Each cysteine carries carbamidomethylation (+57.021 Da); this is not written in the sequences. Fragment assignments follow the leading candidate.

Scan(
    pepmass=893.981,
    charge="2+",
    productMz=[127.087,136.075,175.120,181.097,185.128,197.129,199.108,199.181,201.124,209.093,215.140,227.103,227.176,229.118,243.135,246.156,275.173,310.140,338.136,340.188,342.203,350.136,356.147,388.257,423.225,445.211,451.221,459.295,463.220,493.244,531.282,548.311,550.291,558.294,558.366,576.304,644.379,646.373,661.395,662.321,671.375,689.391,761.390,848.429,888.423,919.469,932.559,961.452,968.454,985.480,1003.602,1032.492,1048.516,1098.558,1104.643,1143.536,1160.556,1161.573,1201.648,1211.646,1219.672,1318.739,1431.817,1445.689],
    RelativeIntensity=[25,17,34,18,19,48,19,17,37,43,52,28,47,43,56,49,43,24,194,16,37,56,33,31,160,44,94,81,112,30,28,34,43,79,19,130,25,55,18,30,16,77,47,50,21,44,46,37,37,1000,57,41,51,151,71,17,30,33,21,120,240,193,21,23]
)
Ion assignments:
y3 +GAK 275.173
y4 +L 388.257
y5 +A 459.295
y6 +V 558.366
y9 +NFL 932.559
y10 +A 1003.602
y11 +T 1104.643
y12 +D 1219.672
y13 +V 1318.739
y14 +I 1431.817
b2 +EP 227.103
b3 +E 356.147
y2-NH3 201.124
b2-H2O 209.093
b3-H2O 338.136
b4-H2O 451.221
b5-H2O 550.291
a2 199.108
int(PEI) 340.188
int(EIV) 342.203
Candidate: EPEIVDTANFLVALGAK (confidence 99%)
Modifications: none
Calculated monoisotopic mass: 1785.9513 Da
Share of listed intensity explained: 30%
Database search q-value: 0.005
Measured neutral mass: 1785.947 Da

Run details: Sample from Enterobacter cloacae. Proteolysis: trypsin. Acquired on Q Exactive Plus. Fragments with a clear isotope pattern were recalculated as singly charged ions.